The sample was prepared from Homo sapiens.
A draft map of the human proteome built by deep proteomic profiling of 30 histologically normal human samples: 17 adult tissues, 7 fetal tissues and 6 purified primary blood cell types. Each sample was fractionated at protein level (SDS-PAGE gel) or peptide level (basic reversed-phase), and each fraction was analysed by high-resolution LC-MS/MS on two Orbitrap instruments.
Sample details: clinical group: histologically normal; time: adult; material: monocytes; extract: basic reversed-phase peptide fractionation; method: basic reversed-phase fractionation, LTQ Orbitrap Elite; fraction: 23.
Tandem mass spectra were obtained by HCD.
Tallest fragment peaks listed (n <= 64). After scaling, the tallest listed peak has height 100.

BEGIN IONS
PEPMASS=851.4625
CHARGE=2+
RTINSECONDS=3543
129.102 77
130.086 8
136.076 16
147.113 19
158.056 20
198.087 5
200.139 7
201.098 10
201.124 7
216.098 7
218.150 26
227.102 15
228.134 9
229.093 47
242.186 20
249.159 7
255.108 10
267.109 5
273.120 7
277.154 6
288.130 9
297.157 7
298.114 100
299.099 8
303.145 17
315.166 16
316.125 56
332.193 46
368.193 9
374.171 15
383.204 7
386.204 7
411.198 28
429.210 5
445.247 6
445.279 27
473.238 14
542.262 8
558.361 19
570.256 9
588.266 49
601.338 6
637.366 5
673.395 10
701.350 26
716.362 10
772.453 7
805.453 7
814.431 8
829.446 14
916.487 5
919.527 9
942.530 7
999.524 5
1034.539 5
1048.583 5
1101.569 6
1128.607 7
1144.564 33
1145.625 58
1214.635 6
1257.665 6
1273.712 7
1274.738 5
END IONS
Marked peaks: [(298.114, "b4-18"), (129.102, "y1-18"), (1145.625, "y10"), (316.125, "b4"), (588.266, "int(PEFVD)"), (229.093, "b3"), (332.193, "y3"), (1144.564, "b11"), (411.198, "b5-18"), (445.279, "y4"), (701.350, "int(PEFVDI)"), (218.150, "y2"), (158.056, "b2"), (242.186, "int(LK)"), (558.361, "y5"), (147.113, "y1"), (315.166, "y3-17"), (374.171, "int(PEF)"), (227.102, "int(PE)"), (473.238, "int(PEFV)"), (201.098, "a3"), (673.395, "y6"), (228.134, "int(IN)"), (919.527, "y8"), (288.130, "a4"), (130.086, "y1-17"), (1273.712, "y11"), (216.098, "int(GAS)"), (772.453, "y7"), (201.124, "y2-17"), (200.139, "y2-18"), (429.210, "b5"), (637.366, "y11^2"), (198.087, "int(GAS-18)")]
Potential peptides:
- [Carbamyl]-GGASLKPEFVDIINAK (0.99)
Mods: carbamylation on the N-terminus | Chemical formula: C76H124N20O24 | Calculated mass: 1700.9097 Da | Bond coverage: 13 of 15 | Residues the ladder does not order: G1-G2, P7-E8